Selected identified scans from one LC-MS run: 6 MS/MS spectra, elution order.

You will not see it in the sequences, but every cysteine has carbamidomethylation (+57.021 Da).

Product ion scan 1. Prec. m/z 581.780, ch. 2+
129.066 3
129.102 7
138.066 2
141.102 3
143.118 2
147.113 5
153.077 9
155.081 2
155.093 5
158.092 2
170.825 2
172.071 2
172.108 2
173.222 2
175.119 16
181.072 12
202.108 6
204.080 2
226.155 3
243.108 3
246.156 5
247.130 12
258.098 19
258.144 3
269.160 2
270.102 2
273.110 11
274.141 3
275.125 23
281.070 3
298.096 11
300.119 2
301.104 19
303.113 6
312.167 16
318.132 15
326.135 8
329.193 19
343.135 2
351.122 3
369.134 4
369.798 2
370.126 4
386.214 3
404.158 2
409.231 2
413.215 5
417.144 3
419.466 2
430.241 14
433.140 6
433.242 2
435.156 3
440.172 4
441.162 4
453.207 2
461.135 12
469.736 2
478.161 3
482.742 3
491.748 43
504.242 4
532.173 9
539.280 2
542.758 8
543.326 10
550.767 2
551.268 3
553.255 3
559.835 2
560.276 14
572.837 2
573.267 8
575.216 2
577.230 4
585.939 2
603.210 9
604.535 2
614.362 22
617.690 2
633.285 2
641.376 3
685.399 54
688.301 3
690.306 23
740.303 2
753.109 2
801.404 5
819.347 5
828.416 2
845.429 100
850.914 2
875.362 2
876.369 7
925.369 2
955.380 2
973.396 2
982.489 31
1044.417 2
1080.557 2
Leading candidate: (carb)-HHCAAITPGR, very high
Elemental formula: C47H75N19O14S; Monoisotopic mass: 1161.5462 Da; Protein's organism: Homo sapiens; Measured neutral mass: 1161.545 Da
Assigned peaks:
* 153.077 = a(1)+
* 155.081 = int(PG)
* 158.092 = y(1)-NH3+
* 175.119 = y(1)+
* 181.072 = b(1)+
* 270.102 = int(HC-CO)
* 298.096 = int(HC)
* 300.119 = b(2)-H2O+
* 303.113 = int(CAA)
* 312.167 = y(3)-NH3+
* 318.132 = b(2)+
* 329.193 = y(3)+
* 369.134 = int(HCA)
* 413.215 = y(4)-NH3+
* 430.241 = y(4)+
* 440.172 = int(HCAA)
* 478.161 = b(3)+
* 482.742 = y(9)-H2O++
* 491.748 = y(9)++
* 543.326 = y(5)+
* 573.267 = prec-NH3++
* 614.362 = y(6)+
* 685.399 = y(7)+
* 845.429 = y(8)+
* 982.489 = y(9)+

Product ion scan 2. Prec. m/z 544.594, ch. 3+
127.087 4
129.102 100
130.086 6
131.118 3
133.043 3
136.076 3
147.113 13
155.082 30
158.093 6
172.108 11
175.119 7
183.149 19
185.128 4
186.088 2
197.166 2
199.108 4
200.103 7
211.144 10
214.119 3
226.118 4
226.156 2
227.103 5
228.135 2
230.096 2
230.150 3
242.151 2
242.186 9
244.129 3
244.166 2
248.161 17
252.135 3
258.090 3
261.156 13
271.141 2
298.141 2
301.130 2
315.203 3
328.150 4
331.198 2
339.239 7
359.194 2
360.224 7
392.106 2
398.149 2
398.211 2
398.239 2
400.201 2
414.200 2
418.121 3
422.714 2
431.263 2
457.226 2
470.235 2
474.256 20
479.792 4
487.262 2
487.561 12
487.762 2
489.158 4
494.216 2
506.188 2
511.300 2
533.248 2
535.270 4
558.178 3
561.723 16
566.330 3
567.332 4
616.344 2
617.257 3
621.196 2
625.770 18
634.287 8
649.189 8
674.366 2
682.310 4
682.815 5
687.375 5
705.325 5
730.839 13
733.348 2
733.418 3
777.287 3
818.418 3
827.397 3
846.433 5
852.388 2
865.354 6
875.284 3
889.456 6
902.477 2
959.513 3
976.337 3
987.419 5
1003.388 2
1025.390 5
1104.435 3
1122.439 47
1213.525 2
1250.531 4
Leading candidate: (carb)-KPLKPCCACPETK, very high
Elemental formula: C67H114N20O21S3; Monoisotopic mass: 1630.7630 Da; Protein's organism: Homo sapiens; Measured neutral mass: 1630.760 Da
Assigned peaks:
* 129.102 = y(1)-H2O+
* 130.086 = y(1)-NH3+
* 133.043 = C(cam) immonium
* 147.113 = y(1)+
* 172.108 = b(1)+
* 230.150 = y(2)-H2O+
* 248.161 = y(2)+
* 252.135 = b(2)-NH3+
* 328.150 = int(PET)
* 339.239 = int(PLK)
* 359.194 = y(3)-H2O+
* 392.106 = int(CCA)
* 418.121 = int(PCC)
* 457.226 = y(4)-NH3+
* 474.256 = y(4)+
* 487.561 = y(12)+++
* 489.158 = int(PCCA)
* 561.723 = y(9)++
* 617.257 = y(5)-NH3+
* 625.770 = y(10)++
* 634.287 = y(5)+
* 649.189 = int(PCCAC)
* 682.310 = y(11)++
* 682.815 = y(11)++ M+1
* 705.325 = y(6)+
* 730.839 = y(12)++
* 865.354 = y(7)+
* 1025.390 = y(8)+
* 1104.435 = y(9)-H2O+
* 1122.439 = y(9)+
* 1250.531 = y(10)+

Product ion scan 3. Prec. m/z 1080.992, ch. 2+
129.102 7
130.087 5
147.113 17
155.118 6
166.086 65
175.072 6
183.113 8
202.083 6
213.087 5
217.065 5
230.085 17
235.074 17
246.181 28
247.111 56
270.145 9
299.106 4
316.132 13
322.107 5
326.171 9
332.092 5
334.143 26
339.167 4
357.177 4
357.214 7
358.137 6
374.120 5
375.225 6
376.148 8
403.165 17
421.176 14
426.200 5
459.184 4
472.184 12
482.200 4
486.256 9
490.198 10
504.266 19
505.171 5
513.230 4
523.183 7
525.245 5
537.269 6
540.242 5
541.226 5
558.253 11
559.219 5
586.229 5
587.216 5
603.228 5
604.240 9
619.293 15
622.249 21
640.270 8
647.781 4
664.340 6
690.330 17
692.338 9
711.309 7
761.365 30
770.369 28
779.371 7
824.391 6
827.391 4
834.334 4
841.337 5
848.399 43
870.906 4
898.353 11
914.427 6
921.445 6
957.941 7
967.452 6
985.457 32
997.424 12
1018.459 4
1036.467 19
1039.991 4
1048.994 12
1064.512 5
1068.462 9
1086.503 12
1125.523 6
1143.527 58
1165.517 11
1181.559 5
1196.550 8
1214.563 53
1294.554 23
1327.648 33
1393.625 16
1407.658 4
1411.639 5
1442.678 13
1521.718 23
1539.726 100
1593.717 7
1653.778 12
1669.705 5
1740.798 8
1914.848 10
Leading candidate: VM(ox)SSSNPDLAGTHSAADEEVK, very high
Elemental formula: C87H141N25O37S; Monoisotopic mass: 2159.9641 Da; Protein's organism: Homo sapiens; Measured neutral mass: 2159.969 Da
Assigned peaks:
* 129.102 = y(1)-H2O+
* 130.087 = y(1)-NH3+
* 147.113 = y(1)+
* 175.072 = int(SS)
* 183.113 = b(2)-CH4SO+
* 202.083 = int(SN)
* 213.087 = int(PD)
* 217.065 = int(M(ox)S-H2O)
* 235.074 = int(M(ox)S)
* 246.181 = y(2)+
* 247.111 = b(2)+
* 270.145 = b(3)-CH4SO+
* 316.132 = b(3)-H2O+
* 322.107 = int(M(ox)SS)
* 326.171 = int(PDL)
* 334.143 = b(3)+
* 357.177 = b(4)-CH4SO+
* 357.214 = y(3)-H2O+
* 374.120 = int(DEE)
* 375.225 = y(3)+
* 376.148 = int(SSSN)
* 403.165 = b(4)-H2O+
* 421.176 = b(4)+
* 486.256 = y(4)-H2O+
* 490.198 = b(5)-H2O+
* 504.266 = y(4)+
* 558.253 = b(6)-CH4SO+
* 604.240 = b(6)-H2O+
* 619.293 = y(5)+
* 622.249 = b(6)+
* 690.330 = y(6)+
* 761.365 = y(7)+
* 770.369 = y(15)++
* 827.391 = y(16)++
* 834.334 = b(8)+
* 848.399 = y(8)+
* 870.906 = y(17)++
* 914.427 = y(18)++
* 957.941 = y(19)++
* 967.452 = y(9)-H2O+
* 985.457 = y(9)+
* 1018.459 = b(10)+
* 1048.994 = prec-CH4SO++
* 1086.503 = y(10)+
* 1125.523 = y(11)-H2O+
* 1143.527 = y(11)+
* 1196.550 = y(12)-H2O+
* 1214.563 = y(12)+
* 1327.648 = y(13)+
* 1407.658 = b(15)-CH4SO+
* 1442.678 = y(14)+
* 1521.718 = y(15)-H2O+
* 1539.726 = y(15)+
* 1593.717 = b(17)-CH4SO+
* 1653.778 = y(16)+
* 1740.798 = y(17)+

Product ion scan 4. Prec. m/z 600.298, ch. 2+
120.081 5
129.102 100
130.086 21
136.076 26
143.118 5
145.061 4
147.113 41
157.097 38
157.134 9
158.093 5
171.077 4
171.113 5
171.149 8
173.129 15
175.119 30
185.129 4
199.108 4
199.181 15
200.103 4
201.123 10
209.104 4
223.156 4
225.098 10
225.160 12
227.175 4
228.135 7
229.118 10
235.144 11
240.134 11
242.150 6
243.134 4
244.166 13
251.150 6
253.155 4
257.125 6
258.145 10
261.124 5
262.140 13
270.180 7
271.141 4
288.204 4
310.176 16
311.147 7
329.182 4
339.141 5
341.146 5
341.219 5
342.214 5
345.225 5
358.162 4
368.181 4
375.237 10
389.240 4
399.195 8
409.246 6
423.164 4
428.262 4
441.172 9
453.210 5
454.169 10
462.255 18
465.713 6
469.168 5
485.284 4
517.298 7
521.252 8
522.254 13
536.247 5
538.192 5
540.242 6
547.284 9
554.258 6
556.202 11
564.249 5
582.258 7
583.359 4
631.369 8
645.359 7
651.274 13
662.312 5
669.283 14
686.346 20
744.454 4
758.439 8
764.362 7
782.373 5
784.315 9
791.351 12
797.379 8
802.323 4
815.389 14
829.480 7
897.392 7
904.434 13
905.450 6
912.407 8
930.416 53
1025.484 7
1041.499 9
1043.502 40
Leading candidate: (carb)-ILDESHSIDK, very high
Elemental formula: C50H82N14O20; Monoisotopic mass: 1198.5830 Da; Protein's organism: Homo sapiens; Measured neutral mass: 1198.581 Da
Assigned peaks:
* 129.102 = a(1)+
* 130.086 = y(1)-NH3+
* 147.113 = y(1)+
* 157.097 = b(1)+
* 173.129 = int(SI-CO)
* 201.123 = int(SI)
* 225.098 = int(SH)
* 229.118 = int(LD)
* 262.140 = y(2)+
* 270.180 = b(2)+
* 358.162 = int(LDE)
* 399.195 = y(7)-H2O++
* 441.172 = int(ESHS)
* 453.210 = int(HSID)
* 462.255 = y(4)+
* 465.713 = y(8)++
* 469.168 = int(DESH)
* 522.254 = y(9)++
* 686.346 = y(6)+
* 797.379 = y(7)-H2O+
* 815.389 = y(7)+
* 912.407 = y(8)-H2O+
* 930.416 = y(8)+
* 1025.484 = y(9)-H2O+
* 1043.502 = y(9)+

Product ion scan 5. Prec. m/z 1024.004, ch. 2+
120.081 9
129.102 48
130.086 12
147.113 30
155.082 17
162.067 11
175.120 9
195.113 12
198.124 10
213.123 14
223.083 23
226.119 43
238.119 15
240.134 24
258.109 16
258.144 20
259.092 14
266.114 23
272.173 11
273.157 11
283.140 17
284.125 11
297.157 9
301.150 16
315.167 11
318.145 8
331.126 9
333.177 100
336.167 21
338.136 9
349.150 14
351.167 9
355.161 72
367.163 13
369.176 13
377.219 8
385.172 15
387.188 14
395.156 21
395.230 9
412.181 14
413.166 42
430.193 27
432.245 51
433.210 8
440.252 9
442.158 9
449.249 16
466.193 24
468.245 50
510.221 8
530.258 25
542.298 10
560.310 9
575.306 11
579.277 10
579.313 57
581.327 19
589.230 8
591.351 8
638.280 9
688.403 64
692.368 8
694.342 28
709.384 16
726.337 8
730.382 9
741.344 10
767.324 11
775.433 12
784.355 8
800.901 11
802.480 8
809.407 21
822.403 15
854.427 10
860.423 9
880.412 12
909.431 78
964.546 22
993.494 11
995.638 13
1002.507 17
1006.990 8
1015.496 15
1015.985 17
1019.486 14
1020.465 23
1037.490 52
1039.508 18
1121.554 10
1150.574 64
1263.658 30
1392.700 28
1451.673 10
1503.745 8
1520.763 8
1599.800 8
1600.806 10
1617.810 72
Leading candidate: (carb)-KEEPQELLQSQDFVGEK, very high
Elemental formula: C88H139N23O33; Monoisotopic mass: 2045.9906 Da; Protein's organism: Homo sapiens; Measured neutral mass: 2045.993 Da
Assigned peaks:
* 120.081 = F immonium
* 129.102 = y(1)-H2O+
* 130.086 = y(1)-NH3+
* 147.113 = y(1)+
* 198.124 = int(PQ-CO)
* 226.119 = int(PQ)
* 258.109 = int(QE)
* 258.144 = y(2)-H2O+
* 259.092 = int(EE)
* 273.157 = a(2)+
* 283.140 = b(2)-H2O+
* 284.125 = b(2)-NH3+
* 301.150 = b(2)+
* 315.167 = y(3)-H2O+
* 331.126 = int(SQD)
* 333.177 = y(3)+
* 355.161 = int(EPQ)
* 412.181 = b(3)-H2O+
* 413.166 = b(3)-NH3+
* 430.193 = b(3)+
* 432.245 = y(4)+
* 433.210 = int(FVGE)
* 468.245 = int(PQEL)
* 510.221 = b(4)-NH3+
* 579.313 = y(5)+
* 581.327 = int(PQELL)
* 638.280 = b(5)-NH3+
* 694.342 = y(6)+
* 709.384 = int(PQELLQ)
* 726.337 = b(12)-NH3++
* 767.324 = b(6)-NH3+
* 800.901 = y(14)-NH3++
* 809.407 = y(14)++
* 822.403 = y(7)+
* 880.412 = b(7)-NH3+
* 909.431 = y(8)+
* 993.494 = b(8)-NH3+
* 1015.496 = prec-NH3++
* 1019.486 = y(9)-H2O+
* 1020.465 = y(9)-NH3+
* 1037.490 = y(9)+
* 1121.554 = b(9)-NH3+
* 1150.574 = y(10)+
* 1263.658 = y(11)+
* 1392.700 = y(12)+
* 1451.673 = b(12)-NH3+
* 1503.745 = y(13)-NH3+
* 1520.763 = y(13)+
* 1599.800 = y(14)-H2O+
* 1600.806 = y(14)-H2O+ M+1
* 1617.810 = y(14)+

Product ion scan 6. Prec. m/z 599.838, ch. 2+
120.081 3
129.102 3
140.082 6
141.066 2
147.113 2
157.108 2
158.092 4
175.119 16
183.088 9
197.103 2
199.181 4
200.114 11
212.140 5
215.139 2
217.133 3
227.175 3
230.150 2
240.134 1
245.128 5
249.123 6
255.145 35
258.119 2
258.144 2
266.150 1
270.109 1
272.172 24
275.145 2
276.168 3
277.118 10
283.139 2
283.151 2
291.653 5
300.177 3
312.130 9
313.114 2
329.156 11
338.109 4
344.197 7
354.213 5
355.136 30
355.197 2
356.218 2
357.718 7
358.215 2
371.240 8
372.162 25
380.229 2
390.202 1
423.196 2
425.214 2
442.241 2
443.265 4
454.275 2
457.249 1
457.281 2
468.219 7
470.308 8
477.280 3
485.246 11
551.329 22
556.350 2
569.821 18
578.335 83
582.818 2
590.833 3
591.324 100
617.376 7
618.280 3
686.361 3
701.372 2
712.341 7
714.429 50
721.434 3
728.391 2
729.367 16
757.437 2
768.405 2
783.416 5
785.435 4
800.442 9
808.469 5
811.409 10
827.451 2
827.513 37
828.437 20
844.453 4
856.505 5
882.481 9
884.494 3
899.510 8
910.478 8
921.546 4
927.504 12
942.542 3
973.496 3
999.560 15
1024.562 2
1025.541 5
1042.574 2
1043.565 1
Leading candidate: (carb)-RGDLPFVVPR, very high
Elemental formula: C54H87N17O14; Monoisotopic mass: 1197.6618 Da; Protein's organism: Homo sapiens; Measured neutral mass: 1197.661 Da
Assigned peaks:
* 120.081 = F immonium
* 157.108 = y(1)-H2O+
* 158.092 = y(1)-NH3+
* 175.119 = y(1)+
* 200.114 = b(1)+
* 217.133 = int(PF-CO)
* 245.128 = int(PF)
* 255.145 = y(2)-NH3+
* 272.172 = y(2)+
* 283.139 = b(5)-NH3++
* 291.653 = b(5)++
* 344.197 = int(PFV)
* 354.213 = y(3)-NH3+
* 355.136 = b(3)-NH3+
* 357.718 = y(6)++
* 358.215 = int(LPF)
* 371.240 = y(3)+
* 372.162 = b(3)+
* 443.265 = int(PFVV)
* 457.249 = a(4)+
* 457.281 = int(LPFV)
* 468.219 = b(4)-NH3+
* 470.308 = y(4)+
* 485.246 = b(4)+
* 590.833 = prec-H2O++
* 591.324 = prec-NH3++
* 617.376 = y(5)+
* 701.372 = a(6)+
* 712.341 = b(6)-NH3+
* 714.429 = y(6)+
* 729.367 = b(6)+
* 800.442 = a(7)+
* 811.409 = b(7)-NH3+
* 827.513 = y(7)+
* 828.437 = b(7)+
* 899.510 = a(8)+
* 910.478 = b(8)-NH3+
* 927.504 = b(8)+
* 942.542 = y(8)+
* 999.560 = y(9)+
* 1024.562 = b(9)+

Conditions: Organism: Homo sapiens. Conditions of this sample: clinical group: histologically normal; time: adult; material: CD4+ T cells; extract: basic reversed-phase peptide fractionation; method: basic reversed-phase fractionation, LTQ Orbitrap Elite; fraction: 21. The sample was digested using trypsin. Method used for fragmentation: HCD.